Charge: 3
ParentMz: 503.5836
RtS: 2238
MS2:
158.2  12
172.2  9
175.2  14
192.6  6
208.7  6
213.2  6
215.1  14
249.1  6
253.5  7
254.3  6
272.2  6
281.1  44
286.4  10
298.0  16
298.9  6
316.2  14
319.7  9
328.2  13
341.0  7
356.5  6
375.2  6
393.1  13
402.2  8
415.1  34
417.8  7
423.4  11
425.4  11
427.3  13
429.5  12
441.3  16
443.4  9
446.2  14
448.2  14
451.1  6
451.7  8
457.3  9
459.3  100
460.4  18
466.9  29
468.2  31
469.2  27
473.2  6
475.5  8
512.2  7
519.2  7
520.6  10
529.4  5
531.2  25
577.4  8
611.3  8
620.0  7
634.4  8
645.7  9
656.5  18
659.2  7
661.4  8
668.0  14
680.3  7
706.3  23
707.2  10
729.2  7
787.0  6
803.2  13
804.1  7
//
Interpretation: (+57.02)-RGLQGSFEELC(+57.02)R
Probability correct: 0.70
Alternatives: other (prob. 0.30)
Measured neutral mass: 1507.729 Da
Labelled peaks: 175.2 = y1 | 448.2 = y3 | 577.4 = y4 | 706.3 = y5 | 427.3 = y6(2+) | 620.0 = y10(2+) | 512.2 = b4 | 656.5 = b6 | 402.2 = b7(2+) | 466.9 = b8(2+) | 531.2 = b9(2+) | 668.0 = b11(2+) | 319.7 = b6-18(2+) | 707.2 = y5 isotope

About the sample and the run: This one is from Mus musculus. The sample: material: heart ventricle lysate. Digestion: trypsin. Acquisition: CID on LTQ Orbitrap Discovery. Fragment m/z values are accurate only to about 0.5.